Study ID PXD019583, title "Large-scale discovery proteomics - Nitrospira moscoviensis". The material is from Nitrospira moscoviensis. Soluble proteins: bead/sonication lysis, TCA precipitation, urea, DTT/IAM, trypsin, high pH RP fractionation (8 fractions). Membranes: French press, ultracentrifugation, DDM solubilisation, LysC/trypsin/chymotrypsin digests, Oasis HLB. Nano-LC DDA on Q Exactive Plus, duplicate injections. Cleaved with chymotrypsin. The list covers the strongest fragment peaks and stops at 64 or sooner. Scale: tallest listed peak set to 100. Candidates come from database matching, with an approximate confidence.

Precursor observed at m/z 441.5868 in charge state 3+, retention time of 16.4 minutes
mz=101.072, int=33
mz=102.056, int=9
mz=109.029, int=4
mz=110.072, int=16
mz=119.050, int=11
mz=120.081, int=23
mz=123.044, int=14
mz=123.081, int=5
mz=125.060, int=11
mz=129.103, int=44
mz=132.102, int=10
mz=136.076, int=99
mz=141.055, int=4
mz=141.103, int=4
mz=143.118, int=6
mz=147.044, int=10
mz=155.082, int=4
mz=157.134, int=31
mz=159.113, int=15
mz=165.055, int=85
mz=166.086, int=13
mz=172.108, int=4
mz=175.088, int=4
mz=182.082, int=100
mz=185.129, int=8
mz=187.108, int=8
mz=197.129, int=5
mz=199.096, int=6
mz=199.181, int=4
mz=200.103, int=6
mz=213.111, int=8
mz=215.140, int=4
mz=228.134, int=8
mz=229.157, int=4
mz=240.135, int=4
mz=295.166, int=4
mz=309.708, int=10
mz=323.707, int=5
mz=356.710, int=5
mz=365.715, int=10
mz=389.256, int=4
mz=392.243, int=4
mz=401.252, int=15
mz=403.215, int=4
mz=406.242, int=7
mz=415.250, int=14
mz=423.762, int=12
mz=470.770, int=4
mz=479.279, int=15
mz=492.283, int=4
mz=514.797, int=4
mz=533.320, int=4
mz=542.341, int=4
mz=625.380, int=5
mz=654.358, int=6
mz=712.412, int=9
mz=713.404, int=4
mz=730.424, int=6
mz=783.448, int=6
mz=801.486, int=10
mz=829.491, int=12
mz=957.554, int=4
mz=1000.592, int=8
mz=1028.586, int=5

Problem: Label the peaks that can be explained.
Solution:
  182.082 y1
  295.166 y2
  542.341 b5
  730.424 b7
  365.715 b7++
  829.491 b8
  415.250 b8++
  957.554 b9
  479.279 b9++
  1028.586 b10
  514.797 b10++
  625.380 b6-H2O
  712.412 b7-H2O
  356.710 b7-H2O++
  406.242 b8-H2O++
  470.770 b9-NH3++
  1000.592 a10
  101.072 imm(Q)
  136.076 imm(Y)

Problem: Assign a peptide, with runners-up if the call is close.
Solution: KRGSITSVQAIY (0.99)

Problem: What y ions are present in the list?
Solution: y1 and y2.

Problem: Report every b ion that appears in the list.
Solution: b5, b7, b8, b9 and b10.

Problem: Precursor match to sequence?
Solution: The m/z should be 441.5857 in theory, so the error is +2.4 ppm.